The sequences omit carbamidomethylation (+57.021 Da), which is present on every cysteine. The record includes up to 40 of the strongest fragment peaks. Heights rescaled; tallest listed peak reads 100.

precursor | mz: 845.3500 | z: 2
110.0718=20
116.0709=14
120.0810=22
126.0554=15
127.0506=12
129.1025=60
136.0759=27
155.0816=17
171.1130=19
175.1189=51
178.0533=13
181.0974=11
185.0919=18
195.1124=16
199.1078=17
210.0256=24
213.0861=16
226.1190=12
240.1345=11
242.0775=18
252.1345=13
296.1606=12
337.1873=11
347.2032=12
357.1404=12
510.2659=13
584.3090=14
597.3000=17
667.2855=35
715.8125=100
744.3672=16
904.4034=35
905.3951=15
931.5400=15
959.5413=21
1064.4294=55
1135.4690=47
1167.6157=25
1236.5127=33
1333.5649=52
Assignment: GSDPPTACCFSYTAR
Reliability: confident
PTMs: only the fixed ones; Theoretical neutral mass: 1688.6923 Da; Cleavages seen: 11 of 14; Measured neutral mass: 1688.685 Da
Peak labels: 175.1189 (y1), 347.2032 (y3), 510.2659 (y4), 597.3000 (y5), 744.3672 (y6), 904.4034 (y7), 1064.4294 (y8), 1135.4690 (y9), 1236.5127 (y10), 1333.5649 (y11), 667.2855 (y11++), 715.8125 (y12++), 357.1404 (b4), 127.0506 (b2-H2O), 242.0775 (b3-H2O), 171.1130 (PT-CO internal), 181.0974 (PT-H2O internal), 185.0919 (DP-CO internal), 195.1124 (PP internal), 199.1078 (PT internal), 213.0861 (DP internal), 296.1606 (PPT internal), 120.0810 (imm F), 136.0759 (imm Y)

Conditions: Organism of origin: Homo sapiens. The sample: material: peripheral blood mononuclear cells; treatment: inflammatory stimulation plus dexamethasone; extract: cytoplasmic proteins. The technique used to fragment the peptides was HCD.